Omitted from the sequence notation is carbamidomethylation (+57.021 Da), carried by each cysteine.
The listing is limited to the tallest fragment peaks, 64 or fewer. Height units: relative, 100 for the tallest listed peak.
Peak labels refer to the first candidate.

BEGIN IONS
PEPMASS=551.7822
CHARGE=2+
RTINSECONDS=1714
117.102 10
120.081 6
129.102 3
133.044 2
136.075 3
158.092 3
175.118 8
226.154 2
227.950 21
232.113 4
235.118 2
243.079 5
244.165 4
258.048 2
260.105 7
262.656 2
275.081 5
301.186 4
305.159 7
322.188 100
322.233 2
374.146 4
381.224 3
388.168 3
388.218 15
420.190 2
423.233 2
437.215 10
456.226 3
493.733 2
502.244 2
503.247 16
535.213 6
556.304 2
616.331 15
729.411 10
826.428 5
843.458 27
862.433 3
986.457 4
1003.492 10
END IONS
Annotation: 244.165 y2 +PK; 301.186 y3 +G; 388.218 y4 +S; 503.247 y5 +D; 616.331 y6 +I; 729.411 y7 +L; 843.458 y8 +N; 1003.492 y9 +C; 502.244 y9(2+); 260.105 b2 +VC; 374.146 b3 +N; 129.102 y1-18; 226.154 y2-18; 826.428 y8-17; 986.457 y9-17; 493.733 y9-17(2+); 232.113 a2; 133.044 immonium C(cam)
ID: VCNLIDSGPK, 99%
Chemical formula: C46H79N13O16S | Explained intensity: 39% | Backbone bonds with an ion: 8 of 9 | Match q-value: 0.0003 | Measured neutral mass: 1101.550 Da | Order not shown by the fragments: P9-K10

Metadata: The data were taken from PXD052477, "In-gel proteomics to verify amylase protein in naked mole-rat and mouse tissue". The study covers Mus musculus and Heterocephalus glaber. Sample details: extract: in-gel tryptic digest. The digestion used trypsin. Precursors were fragmented using HCD; instrument: Orbitrap Exploris 480.